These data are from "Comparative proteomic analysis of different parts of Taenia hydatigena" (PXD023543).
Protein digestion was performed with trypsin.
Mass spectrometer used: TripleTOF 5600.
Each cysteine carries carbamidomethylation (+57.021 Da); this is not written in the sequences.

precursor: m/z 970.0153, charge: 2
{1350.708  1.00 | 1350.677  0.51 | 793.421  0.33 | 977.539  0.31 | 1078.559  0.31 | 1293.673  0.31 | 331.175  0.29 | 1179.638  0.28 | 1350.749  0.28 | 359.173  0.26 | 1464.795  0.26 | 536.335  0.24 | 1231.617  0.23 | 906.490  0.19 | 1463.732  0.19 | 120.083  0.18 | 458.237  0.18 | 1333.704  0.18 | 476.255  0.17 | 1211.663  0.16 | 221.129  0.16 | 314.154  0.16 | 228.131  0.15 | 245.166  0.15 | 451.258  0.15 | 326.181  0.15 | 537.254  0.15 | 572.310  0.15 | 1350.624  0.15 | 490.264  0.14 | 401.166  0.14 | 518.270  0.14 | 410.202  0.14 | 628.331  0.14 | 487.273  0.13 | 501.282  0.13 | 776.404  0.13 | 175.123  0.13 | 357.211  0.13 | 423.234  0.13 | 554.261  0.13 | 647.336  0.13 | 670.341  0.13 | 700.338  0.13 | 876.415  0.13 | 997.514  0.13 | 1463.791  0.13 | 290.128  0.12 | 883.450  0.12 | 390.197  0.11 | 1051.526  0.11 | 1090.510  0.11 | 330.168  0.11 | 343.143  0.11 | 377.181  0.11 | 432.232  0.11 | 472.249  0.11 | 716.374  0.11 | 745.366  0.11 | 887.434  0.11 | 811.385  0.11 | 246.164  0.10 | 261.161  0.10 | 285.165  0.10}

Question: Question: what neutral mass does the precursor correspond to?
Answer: Computed: 1938.016 Da. Method: (m/z − 1.00728) × 2.

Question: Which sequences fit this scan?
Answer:
1. VAGTFIGNTTAIQELFTR, probability 99%

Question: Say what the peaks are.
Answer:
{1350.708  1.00 [y12] | 1350.677  0.51 [?] | 793.421  0.33 [y6] | 977.539  0.31 [y8] | 1078.559  0.31 [?] | 1293.673  0.31 [y11] | 331.175  0.29 [?] | 1179.638  0.28 [y10] | 1350.749  0.28 [?] | 359.173  0.26 [?] | 1464.795  0.26 [?] | 536.335  0.24 [?] | 1231.617  0.23 [?] | 906.490  0.19 [y7] | 1463.732  0.19 [?] | 120.083  0.18 [Imm-F] | 458.237  0.18 [b5-H2O] | 1333.704  0.18 [?] | 476.255  0.17 [b5] | 1211.663  0.16 [?] | 221.129  0.16 [?] | 314.154  0.16 [?] | 228.131  0.15 [b3] | 245.166  0.15 [?] | 451.258  0.15 [?] | 326.181  0.15 [?] | 537.254  0.15 [?] | 572.310  0.15 [?] | 1350.624  0.15 [?] | 490.264  0.14 [?] | 401.166  0.14 [?] | 518.270  0.14 [?] | 410.202  0.14 [?] | 628.331  0.14 [?] | 487.273  0.13 [?] | 501.282  0.13 [?] | 776.404  0.13 [y6-NH3] | 175.123  0.13 [?] | 357.211  0.13 [?] | 423.234  0.13 [y3] | 554.261  0.13 [?] | 647.336  0.13 [y11++] | 670.341  0.13 [?] | 700.338  0.13 [?] | 876.415  0.13 [?] | 997.514  0.13 [?] | 1463.791  0.13 [y13] | 290.128  0.12 [?] | 883.450  0.12 [?] | 390.197  0.11 [?] | 1051.526  0.11 [?] | 1090.510  0.11 [?] | 330.168  0.11 [?] | 343.143  0.11 [?] | 377.181  0.11 [internal-AGTF] | 432.232  0.11 [?] | 472.249  0.11 [?] | 716.374  0.11 [?] | 745.366  0.11 [?] | 887.434  0.11 [?] | 811.385  0.11 [?] | 246.164  0.10 [?] | 261.161  0.10 [?] | 285.165  0.10 [?]}

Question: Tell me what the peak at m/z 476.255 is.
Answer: The m/z 476.255 peak is b5, meaning the first 5 residues (VAGTF), charge 1+.